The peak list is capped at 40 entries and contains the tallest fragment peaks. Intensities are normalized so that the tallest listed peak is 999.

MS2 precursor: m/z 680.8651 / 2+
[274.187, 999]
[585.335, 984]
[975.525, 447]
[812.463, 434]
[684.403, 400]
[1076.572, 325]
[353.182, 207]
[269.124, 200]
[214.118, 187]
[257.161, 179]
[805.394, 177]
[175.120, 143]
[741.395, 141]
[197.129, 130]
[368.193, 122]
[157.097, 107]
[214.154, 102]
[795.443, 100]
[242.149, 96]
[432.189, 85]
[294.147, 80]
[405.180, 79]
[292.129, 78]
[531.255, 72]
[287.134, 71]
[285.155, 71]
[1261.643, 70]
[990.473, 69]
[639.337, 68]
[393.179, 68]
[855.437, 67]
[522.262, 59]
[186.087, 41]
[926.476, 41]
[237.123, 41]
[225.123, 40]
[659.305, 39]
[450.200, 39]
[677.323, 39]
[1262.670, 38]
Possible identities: {"VGGATYQVPVDVR": "confident"}
Monoisotopic mass: 1359.7147 Da; Bonds covered: 10 of 12; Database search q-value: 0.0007; Source protein: Small ribosomal subunit protein uS7 (rpsG, Q6MJ12); Residues: 81-93; Protein's organism: Bdellovibrio bacteriovorus; Precursor neutral mass: 1359.716 Da; Order not fixed by the main ion series: P9-D11
Fragment ions:
[274.187, 999] y2
[585.335, 984] y5
[975.525, 447] y8
[812.463, 434] y7
[684.403, 400] y6
[1076.572, 325] y9
[353.182, 207] unassigned
[269.124, 200] unassigned
[214.118, 187] b3
[257.161, 179] y2-NH3
[805.394, 177] unassigned
[175.120, 143] y1
[741.395, 141] unassigned
[197.129, 130] int VP
[368.193, 122] b5-H2O
[157.097, 107] b2
[214.154, 102] unassigned
[795.443, 100] unassigned
[242.149, 96] unassigned
[432.189, 85] unassigned
[294.147, 80] unassigned
[405.180, 79] unassigned
[292.129, 78] int YQ
[531.255, 72] b6-H2O
[287.134, 71] int GGAT
[285.155, 71] b4
[1261.643, 70] y12
[990.473, 69] unassigned
[639.337, 68] unassigned
[393.179, 68] int TYQ
[855.437, 67] b9-H2O
[522.262, 59] unassigned
[186.087, 41] int GGA
[926.476, 41] unassigned
[237.123, 41] unassigned
[225.123, 40] unassigned
[659.305, 39] unassigned
[450.200, 39] unassigned
[677.323, 39] b7
[1262.670, 38] unassigned

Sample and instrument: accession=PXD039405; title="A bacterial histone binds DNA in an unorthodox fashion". Experimental condition: organism: Bdellovibrio bacteriovorus; material: cells; extract: whole cell extract; method: Q Exactive, HCD, 120 min gradient. Proteolysis: trypsin. Fragmentation was carried out by HCD.